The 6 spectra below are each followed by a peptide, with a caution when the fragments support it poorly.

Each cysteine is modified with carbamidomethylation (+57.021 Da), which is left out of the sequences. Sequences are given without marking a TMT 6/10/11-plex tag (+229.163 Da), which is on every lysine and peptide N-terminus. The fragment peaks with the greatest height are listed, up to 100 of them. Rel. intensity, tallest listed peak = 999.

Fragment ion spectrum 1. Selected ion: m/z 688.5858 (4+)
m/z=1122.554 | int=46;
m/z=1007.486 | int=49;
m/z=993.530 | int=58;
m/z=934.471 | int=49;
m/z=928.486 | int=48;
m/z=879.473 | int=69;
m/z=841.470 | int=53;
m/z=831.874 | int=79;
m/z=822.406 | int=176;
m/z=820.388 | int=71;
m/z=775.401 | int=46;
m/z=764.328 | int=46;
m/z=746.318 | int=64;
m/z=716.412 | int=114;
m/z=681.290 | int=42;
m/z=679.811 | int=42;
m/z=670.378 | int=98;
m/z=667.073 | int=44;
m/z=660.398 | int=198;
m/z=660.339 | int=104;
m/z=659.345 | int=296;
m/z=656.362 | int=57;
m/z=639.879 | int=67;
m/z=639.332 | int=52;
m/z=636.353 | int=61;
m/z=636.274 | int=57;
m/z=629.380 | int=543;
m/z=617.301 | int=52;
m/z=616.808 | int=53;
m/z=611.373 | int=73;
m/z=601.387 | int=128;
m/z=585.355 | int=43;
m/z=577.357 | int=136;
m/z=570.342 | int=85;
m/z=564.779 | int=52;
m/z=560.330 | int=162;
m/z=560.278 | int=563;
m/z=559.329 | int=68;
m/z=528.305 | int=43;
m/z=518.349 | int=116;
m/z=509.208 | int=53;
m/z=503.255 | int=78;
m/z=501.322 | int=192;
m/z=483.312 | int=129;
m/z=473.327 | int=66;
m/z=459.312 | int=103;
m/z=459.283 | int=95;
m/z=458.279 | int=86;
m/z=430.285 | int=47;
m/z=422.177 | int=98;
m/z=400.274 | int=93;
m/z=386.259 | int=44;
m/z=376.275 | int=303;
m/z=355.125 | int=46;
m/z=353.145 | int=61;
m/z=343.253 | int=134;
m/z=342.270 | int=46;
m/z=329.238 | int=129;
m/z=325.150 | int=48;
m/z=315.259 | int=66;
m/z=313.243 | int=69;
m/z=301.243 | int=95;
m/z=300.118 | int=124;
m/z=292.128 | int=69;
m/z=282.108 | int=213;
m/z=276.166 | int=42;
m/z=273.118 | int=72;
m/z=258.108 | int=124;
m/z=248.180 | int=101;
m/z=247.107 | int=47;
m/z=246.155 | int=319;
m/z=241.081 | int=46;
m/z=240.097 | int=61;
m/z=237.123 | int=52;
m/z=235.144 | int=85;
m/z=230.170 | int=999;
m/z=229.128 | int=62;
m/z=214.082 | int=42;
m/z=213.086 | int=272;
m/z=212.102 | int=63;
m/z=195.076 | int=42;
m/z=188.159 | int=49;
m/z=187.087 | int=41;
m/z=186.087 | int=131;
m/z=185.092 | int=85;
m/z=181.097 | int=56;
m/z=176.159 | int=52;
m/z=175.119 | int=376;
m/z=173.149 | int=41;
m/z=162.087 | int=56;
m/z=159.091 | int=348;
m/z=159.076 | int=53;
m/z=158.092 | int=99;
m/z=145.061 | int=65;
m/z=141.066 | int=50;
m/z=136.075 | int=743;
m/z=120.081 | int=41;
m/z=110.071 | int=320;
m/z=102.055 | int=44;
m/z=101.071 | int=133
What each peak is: no ion series assigned
Candidate peptides: no peptide assigned

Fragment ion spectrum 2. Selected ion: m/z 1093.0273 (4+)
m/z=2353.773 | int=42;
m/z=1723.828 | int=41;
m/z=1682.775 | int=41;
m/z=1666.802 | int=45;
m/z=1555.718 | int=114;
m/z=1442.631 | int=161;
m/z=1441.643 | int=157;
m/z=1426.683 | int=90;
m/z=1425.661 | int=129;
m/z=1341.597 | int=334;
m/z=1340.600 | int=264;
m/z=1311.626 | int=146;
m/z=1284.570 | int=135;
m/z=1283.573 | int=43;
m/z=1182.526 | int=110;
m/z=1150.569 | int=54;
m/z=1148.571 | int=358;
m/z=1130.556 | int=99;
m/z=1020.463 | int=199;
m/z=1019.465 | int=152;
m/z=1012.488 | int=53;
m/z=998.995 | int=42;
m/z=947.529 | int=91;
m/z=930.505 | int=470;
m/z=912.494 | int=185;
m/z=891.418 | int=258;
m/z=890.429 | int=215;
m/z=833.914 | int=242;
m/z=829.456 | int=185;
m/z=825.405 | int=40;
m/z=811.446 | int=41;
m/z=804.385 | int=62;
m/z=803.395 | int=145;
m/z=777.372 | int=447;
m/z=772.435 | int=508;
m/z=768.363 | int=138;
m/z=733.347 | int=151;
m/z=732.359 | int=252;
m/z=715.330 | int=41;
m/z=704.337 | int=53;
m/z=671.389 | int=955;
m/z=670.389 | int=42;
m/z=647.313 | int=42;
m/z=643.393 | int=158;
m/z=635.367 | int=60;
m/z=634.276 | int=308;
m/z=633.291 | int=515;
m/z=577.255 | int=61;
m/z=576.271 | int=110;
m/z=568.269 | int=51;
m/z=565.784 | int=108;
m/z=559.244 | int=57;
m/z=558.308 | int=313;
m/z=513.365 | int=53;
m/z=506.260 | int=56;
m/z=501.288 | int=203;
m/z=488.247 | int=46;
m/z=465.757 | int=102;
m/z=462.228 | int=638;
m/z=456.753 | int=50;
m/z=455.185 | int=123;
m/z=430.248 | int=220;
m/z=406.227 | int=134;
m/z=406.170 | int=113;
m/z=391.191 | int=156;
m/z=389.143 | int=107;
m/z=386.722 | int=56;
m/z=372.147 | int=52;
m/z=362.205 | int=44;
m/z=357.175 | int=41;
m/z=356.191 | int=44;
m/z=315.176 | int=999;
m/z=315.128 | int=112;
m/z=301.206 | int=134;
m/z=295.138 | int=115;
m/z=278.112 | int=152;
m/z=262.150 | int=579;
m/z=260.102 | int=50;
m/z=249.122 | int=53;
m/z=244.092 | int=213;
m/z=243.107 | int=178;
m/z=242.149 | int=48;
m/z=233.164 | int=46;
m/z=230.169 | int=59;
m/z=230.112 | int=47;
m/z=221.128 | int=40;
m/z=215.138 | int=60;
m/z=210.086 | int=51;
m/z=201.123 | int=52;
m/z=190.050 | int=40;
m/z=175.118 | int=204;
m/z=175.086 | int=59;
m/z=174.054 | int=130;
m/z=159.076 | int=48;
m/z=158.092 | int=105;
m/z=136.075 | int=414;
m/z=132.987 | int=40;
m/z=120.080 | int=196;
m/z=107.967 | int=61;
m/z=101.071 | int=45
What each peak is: no ion series assigned
Candidate peptides: no reliable match

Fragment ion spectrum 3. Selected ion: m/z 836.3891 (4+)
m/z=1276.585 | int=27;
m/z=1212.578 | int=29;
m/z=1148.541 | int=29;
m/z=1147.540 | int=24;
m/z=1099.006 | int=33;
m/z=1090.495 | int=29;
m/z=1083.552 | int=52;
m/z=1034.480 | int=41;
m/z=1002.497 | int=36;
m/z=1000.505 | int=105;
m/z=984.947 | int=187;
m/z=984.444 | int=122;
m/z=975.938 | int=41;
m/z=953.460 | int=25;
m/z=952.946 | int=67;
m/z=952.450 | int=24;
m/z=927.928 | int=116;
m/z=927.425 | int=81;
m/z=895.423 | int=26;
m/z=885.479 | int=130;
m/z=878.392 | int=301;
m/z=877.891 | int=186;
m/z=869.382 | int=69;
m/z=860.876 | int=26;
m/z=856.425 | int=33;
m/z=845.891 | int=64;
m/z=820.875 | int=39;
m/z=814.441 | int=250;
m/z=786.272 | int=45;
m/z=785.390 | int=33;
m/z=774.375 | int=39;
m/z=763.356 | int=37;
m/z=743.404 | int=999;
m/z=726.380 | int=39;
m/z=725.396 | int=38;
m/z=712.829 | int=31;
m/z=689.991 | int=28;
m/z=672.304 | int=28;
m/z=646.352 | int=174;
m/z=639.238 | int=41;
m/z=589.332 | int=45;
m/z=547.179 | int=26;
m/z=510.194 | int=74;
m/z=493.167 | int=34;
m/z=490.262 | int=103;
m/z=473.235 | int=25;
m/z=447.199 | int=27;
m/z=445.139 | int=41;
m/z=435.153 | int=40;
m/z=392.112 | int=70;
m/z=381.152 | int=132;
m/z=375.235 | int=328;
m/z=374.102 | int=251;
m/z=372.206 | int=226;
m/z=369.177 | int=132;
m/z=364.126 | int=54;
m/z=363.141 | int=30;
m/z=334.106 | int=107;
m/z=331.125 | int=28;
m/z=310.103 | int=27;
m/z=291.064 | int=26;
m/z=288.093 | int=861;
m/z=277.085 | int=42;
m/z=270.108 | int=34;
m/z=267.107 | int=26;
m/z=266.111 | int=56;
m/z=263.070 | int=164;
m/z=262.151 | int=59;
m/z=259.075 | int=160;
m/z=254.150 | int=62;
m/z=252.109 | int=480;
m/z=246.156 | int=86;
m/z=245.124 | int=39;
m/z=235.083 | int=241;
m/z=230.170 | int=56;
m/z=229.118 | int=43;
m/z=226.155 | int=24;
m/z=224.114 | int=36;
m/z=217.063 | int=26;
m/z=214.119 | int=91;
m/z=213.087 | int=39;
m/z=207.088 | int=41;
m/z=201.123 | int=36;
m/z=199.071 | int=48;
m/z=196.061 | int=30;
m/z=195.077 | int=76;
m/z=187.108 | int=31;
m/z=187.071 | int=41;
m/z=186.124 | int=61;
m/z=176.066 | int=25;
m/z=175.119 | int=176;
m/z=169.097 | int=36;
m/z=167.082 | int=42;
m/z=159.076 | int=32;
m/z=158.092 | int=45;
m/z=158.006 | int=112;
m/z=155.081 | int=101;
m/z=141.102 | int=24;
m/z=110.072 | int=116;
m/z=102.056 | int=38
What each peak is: no ion series assigned
Candidate peptides: unknown

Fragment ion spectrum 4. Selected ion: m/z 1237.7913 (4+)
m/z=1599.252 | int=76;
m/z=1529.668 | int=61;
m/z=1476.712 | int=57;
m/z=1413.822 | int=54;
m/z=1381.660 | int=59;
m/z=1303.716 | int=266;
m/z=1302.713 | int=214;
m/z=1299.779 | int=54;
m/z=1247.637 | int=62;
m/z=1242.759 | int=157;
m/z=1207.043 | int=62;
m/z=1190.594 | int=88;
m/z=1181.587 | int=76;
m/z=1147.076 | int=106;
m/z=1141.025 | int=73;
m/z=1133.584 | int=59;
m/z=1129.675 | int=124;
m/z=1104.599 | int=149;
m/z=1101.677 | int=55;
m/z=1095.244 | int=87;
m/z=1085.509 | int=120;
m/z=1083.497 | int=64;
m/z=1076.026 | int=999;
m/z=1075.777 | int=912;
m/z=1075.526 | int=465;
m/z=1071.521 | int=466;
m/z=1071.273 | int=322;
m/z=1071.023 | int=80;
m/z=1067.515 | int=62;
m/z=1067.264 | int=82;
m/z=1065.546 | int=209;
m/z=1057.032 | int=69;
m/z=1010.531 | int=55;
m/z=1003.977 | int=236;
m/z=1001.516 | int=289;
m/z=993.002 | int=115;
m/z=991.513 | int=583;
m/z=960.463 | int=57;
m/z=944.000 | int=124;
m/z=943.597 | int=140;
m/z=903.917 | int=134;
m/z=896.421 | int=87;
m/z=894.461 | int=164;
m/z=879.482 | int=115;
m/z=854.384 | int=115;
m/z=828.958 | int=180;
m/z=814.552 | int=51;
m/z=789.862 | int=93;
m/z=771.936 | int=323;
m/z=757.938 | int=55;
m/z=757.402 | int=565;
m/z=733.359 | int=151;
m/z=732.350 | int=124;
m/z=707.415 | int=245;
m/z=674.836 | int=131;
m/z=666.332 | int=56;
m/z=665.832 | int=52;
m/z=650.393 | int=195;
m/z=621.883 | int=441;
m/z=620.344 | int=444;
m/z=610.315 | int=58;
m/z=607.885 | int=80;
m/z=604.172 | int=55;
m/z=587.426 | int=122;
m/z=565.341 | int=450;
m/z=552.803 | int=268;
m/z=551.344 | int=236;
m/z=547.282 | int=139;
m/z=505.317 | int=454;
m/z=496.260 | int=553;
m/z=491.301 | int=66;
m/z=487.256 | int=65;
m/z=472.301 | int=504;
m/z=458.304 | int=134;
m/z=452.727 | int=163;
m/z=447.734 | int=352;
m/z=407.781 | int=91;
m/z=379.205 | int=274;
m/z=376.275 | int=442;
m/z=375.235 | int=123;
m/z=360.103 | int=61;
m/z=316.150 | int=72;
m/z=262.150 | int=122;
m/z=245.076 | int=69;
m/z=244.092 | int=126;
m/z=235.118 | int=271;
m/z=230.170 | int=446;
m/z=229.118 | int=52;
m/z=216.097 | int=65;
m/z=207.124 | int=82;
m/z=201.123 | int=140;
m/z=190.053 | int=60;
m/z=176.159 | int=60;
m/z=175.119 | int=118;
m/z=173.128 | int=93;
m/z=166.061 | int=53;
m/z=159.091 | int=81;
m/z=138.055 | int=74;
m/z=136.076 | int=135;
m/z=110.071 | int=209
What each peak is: no ion series assigned
Candidate peptides: not identified

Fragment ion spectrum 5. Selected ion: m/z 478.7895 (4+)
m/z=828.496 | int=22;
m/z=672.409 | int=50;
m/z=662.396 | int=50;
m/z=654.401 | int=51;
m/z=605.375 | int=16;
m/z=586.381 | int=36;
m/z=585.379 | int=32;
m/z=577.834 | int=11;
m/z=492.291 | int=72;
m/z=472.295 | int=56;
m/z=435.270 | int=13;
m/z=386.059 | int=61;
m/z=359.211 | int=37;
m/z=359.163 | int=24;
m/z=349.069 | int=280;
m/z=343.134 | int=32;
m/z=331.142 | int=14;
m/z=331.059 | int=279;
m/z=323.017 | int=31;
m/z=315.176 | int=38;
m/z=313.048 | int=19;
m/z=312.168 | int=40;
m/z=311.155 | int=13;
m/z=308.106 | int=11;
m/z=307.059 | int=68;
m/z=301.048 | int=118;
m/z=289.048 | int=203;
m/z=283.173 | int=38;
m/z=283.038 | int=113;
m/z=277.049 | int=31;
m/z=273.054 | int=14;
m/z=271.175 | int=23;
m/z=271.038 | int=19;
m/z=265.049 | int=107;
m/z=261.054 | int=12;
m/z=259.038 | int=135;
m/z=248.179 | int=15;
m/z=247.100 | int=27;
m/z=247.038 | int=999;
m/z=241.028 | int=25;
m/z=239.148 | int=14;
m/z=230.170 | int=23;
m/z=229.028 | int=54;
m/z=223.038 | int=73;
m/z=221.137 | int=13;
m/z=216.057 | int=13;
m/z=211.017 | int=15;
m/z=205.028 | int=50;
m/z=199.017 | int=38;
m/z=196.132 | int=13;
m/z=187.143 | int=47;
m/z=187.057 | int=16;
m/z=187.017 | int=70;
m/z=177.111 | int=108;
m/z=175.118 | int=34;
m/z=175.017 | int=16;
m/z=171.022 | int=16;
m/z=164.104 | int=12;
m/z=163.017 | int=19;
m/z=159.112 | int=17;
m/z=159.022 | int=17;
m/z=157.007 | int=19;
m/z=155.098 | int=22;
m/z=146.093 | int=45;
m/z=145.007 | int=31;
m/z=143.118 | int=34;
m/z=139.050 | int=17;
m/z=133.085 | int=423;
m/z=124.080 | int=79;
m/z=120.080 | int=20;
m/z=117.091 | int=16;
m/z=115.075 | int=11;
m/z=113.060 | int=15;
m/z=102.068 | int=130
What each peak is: no ion series assigned
Candidate peptides: no peptide assigned

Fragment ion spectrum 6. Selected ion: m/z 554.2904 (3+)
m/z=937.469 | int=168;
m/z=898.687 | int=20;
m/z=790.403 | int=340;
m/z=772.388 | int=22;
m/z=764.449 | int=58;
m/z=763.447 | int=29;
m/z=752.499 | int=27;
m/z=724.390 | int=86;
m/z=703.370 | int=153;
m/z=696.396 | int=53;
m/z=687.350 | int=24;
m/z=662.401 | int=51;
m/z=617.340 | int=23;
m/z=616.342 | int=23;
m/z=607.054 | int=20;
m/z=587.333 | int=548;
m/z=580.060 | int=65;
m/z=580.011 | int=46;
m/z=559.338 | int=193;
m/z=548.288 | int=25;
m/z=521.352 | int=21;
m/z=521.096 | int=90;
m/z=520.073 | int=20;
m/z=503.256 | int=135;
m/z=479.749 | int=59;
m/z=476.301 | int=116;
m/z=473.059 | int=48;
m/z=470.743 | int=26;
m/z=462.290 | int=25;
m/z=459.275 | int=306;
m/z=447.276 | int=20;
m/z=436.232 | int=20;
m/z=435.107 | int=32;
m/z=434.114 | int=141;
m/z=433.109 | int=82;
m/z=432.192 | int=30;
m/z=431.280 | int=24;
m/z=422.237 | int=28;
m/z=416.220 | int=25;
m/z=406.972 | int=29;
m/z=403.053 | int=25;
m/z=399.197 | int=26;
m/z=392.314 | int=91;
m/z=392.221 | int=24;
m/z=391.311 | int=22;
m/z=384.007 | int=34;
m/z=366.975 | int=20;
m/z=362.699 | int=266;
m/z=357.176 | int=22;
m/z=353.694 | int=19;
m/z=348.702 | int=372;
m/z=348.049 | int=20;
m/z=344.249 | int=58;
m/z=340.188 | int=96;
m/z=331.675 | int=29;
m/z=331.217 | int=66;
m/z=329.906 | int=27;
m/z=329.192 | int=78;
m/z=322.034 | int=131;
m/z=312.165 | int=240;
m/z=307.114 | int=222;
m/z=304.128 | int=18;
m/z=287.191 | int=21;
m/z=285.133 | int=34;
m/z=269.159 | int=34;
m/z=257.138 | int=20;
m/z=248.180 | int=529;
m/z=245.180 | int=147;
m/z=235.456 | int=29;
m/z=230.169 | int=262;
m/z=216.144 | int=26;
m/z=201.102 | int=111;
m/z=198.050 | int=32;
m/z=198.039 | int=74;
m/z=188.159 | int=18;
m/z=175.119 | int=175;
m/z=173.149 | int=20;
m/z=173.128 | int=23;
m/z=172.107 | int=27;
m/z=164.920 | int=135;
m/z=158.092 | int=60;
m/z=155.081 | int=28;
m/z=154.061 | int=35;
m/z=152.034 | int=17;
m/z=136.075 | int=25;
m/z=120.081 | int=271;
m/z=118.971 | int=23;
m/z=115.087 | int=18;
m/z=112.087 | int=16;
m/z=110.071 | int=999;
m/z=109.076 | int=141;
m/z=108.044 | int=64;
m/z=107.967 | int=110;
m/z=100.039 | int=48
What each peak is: y1 175.119, y3 329.192, y4 416.220, y5 503.256, y6 616.342, y7 703.370, y8 790.403, y9 937.469, b1 331.217, b2 459.275, b3 587.333, b4 724.390, b4^2 362.699, b5^2 436.232, b6^2 479.749, y1-NH3 158.092, y3-NH3 312.165, y4-NH3 399.197, y8-H2O 772.388, b4-H2O^2 353.694, b6-H2O^2 470.743, a2 431.280, a3 559.338, a4 696.396, precursor-H2O^3 548.288, internal PG 155.081, internal HF-CO 257.138, internal HF 285.133, imm. H 110.071, imm. R-NH3 112.087, imm. F 120.081, intact tag 230.169
Candidate peptides:
1) TQQHFSSLSSPGR 0.99
Mods: only the fixed ones
Formula: C68[13C]4H114N21[15N]O23
Share of listed intensity explained: 55%
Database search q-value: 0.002
Protein's organism: Mus musculus

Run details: Species of origin: Mus musculus. Proteins were subjected to digestion with trypsin. MS2 spectra: HCD, acquired on Q Exactive Plus.